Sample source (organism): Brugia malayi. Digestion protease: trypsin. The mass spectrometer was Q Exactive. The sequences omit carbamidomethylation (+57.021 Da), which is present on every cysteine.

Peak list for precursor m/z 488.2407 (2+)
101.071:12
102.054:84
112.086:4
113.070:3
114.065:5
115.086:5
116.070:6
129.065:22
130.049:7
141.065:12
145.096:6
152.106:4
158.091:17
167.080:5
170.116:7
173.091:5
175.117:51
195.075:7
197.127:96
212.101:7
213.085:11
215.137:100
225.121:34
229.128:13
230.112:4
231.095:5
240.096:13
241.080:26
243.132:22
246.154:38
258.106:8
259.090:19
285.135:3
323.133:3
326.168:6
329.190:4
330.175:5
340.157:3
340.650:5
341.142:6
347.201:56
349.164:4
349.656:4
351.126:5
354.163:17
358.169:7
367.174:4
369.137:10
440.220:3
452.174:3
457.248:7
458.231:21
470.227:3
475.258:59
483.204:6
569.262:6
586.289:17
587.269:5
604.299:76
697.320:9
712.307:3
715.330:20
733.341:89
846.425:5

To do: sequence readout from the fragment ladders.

For precursor m/z 488.2407 and charge 2+: neutral mass 974.467 Da.

y-ion series, C-terminus onward, starting at 19.018 (water plus a proton):
y1 175.117: +156.099 = R
y2 246.154: +71.037 = A
y3 347.201: +101.047 = T
y4 475.258: +128.057 = Q
y5 604.299: +129.041 = E
y6 733.341: +129.042 = E
y7 846.425: +113.084 = L/I
Gap between the last y ion and the whole peptide (MH+): 129.05 = E

ELEEQTAR matches; calculated mass 974.467 Da. The steps do not tell L from I, so the letters chosen there are not shown by the ladders.

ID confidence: 0.99
Ion assignments: 215.14 -> a(2), 733.34 -> y(6), 102.05 -> a(1), 604.30 -> y(5), 475.26 -> y(4), 347.20 -> y(3), 175.12 -> y(1), 246.15 -> y(2), 225.12 -> b(2)-H2O, 241.08 -> internal-EE-H2O, 243.13 -> b(2), 458.23 -> y(4)-NH3, 715.33 -> y(6)-H2O, 259.09 -> internal-EE, 354.16 -> b(3)-H2O, 158.09 -> y(1)-NH3, 586.29 -> y(5)-H2O, 229.13 -> y(2)-NH3, 240.10 -> internal-EQ-H2O, 101.07 -> imm(Q), 258.11 -> internal-EQ, 457.25 -> y(4)-H2O, 212.10 -> internal-QT-H2O, 358.17 -> y(6)-H2O 2+, 145.10 -> internal-TA-CO, 483.20 -> b(4)-H2O, 330.18 -> y(3)-NH3, 587.27 -> y(5)-NH3, 173.09 -> internal-TA, 846.43 -> y(7), 231.10 -> internal-EE-CO, 367.17 -> y(6) 2+, 112.09 -> imm(R-NH3), 230.11 -> internal-QT, 329.19 -> y(3)-H2O, 712.31 -> b(6)-H2O